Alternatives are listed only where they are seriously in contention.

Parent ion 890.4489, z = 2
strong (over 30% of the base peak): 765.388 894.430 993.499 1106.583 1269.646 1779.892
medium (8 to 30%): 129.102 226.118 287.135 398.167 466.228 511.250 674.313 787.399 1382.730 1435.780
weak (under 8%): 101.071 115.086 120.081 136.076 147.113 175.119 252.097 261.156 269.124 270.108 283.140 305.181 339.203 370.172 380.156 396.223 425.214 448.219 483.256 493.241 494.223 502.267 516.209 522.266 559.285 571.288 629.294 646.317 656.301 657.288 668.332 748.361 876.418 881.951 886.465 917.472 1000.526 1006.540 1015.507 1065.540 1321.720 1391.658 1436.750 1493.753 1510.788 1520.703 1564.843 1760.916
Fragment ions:
ion	m/z
y1 +R	175.119
y3 +SY	425.214
y6 +SGV	668.332
y7 +P	765.388
y8 +E	894.430
y9 +V	993.499
y10 +L	1106.583
y11 +Y	1269.646
y12 +L	1382.730
y13 +Q	1510.788
b3 +DGP	270.108
b4 +Q	398.167
b5 +L	511.250
b6 +Y	674.313
b7 +L	787.399
b8 +V	886.465
b9 +E	1015.507
y7-NH3	748.361
y8-H2O	876.418
y13-NH3	1493.753
b3-H2O	252.097
b4-H2O	380.156
b5-H2O	493.241
b5-NH3	494.223
b6-H2O	656.301
b6-NH3	657.288
a4	370.172
a5	483.256
a6	646.317
p	1779.892
int. PQ	226.118
int. GPQ	283.140
int. PQL	339.203
int. GPQL	396.223
int. PQLY	502.267
imm Q	101.071
imm Y	136.076
Putative peptide: DGPQLYLVEPSGVSYR [99%]
Modifications: none
Calculated monoisotopic mass: 1778.8839 Da
Precursor neutral mass: 1778.883 Da
Order taken from the database: D1-P3, S11-V13, S14-Y15

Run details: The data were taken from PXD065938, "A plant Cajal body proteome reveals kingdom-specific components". Sample origin: Nicotiana benthamiana. Formaldehyde-fixed leaves; FANS then FAPS of CoilinA-GFP particles, ultracentrifugation; or TurboID biotin labelling with streptavidin enrichment. SDS-PAGE in-gel digestion, C18 StageTips; nanoLC-MS/MS on Exploris 480 (top20 HCD) or Q Exactive HF (top7). Sample conditions: material: leaf nuclear fractions and isolated Cajal bodies; extract: fluorescence-activated sorted nuclei and particles, crosslink reversed; method: label-free, Orbitrap Exploris 480, top20 HCD; pooled peak list. Proteolysis: trypsin. Processing: isotope clusters collapsed and converted to charge 1; other peaks left as measured.